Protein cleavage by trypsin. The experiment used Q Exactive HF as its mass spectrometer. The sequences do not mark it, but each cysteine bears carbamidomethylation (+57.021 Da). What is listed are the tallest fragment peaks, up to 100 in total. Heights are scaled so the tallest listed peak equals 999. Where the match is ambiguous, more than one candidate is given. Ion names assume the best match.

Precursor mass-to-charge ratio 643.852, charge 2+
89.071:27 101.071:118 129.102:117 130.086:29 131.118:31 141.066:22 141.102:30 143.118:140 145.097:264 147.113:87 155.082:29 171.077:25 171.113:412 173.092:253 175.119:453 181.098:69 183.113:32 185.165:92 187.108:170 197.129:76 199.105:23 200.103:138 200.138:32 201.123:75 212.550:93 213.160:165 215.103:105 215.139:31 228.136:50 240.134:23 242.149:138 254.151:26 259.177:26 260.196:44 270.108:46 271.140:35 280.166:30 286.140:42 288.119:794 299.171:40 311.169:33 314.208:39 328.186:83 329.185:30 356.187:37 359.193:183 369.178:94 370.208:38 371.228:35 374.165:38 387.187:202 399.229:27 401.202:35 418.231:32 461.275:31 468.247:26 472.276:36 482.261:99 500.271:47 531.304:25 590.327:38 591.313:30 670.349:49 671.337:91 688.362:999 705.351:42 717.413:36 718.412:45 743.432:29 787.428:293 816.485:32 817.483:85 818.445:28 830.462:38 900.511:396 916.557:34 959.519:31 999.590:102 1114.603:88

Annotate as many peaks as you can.
145.10 a2, 155.08 b2-H2O, 173.09 b2, 175.12 y1, 183.11 internal TV-H2O, 185.17 internal VL-CO, 187.11 internal DV-CO, 197.13 internal VP, 201.12 internal TV, 213.16 internal VL, 215.10 internal DV, 270.11 b3-H2O, 286.14 internal ADV, 288.12 b3, 328.19 internal DVL, 359.19 a4, 369.18 b4-H2O, 374.17 y3-NH3, 387.19 b4, 472.28 a5, 482.26 b5-H2O, 500.27 b5, 591.31 y5, 670.35 y6-H2O, 671.34 y6-NH3, 688.36 y6, 787.43 y7, 900.51 y8, 999.59 y9, 1114.60 y10

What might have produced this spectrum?
TADVLVPTVTDR (99%)

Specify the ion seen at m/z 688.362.
The signal at m/z 688.362 is annotated y6: the last 6 residues (PTVTDR), charge 1+.

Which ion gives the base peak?
m/z 688.362 represents y6, namely the last 6 residues (PTVTDR), charge 1+.

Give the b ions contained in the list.
b2, b3, b4 and b5.

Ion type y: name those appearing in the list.
y1, y5, y6, y7, y8, y9 and y10.